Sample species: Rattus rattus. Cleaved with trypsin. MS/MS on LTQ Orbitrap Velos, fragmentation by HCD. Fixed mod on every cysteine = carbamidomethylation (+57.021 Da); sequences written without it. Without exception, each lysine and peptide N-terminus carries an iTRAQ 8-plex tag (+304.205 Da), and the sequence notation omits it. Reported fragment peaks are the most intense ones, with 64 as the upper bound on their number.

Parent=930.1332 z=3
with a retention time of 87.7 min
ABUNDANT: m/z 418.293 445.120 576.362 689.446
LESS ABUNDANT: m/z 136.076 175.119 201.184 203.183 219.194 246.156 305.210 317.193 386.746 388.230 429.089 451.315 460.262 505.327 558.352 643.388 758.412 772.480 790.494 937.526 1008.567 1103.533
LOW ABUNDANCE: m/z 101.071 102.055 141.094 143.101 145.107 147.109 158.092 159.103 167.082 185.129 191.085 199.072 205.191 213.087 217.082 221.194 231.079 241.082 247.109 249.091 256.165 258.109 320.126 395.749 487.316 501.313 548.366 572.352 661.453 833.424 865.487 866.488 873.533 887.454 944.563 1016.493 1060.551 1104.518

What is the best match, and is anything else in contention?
{"LSAITM[+15.9949]ALQYGSESEEDAALAAAR": "99%"}

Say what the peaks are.
imm(Q)	101.07
imm(E)	102.06
imm(Y)	136.08
y1-NH3	158.09
y3²⁺	159.10
y1	175.12
int AI	185.13
int SE-H2O	199.07
int SE	217.08
int TM[+15.9949]-H2O	231.08
y2	246.16
int TM[+15.9949]	249.09
int AAL	256.17
int DAA	258.11
whole tag	305.21
y3	317.19
int TM[+15.9949]A	320.13
y4	388.23
b1	418.29
b2-H2O	487.32
y5	501.31
b2	505.33
a3	548.37
b3-H2O	558.35
y6	572.35
b3	576.36
y7	643.39
a4	661.45
b4	689.45
y8	758.41
b5-H2O	772.48
b5	790.49
b6-CH4SO	873.53
y9	887.45
b6	937.53
b7-CH4SO	944.56
b7	1008.57
y10	1016.49
y11	1103.53
y11+i	1104.52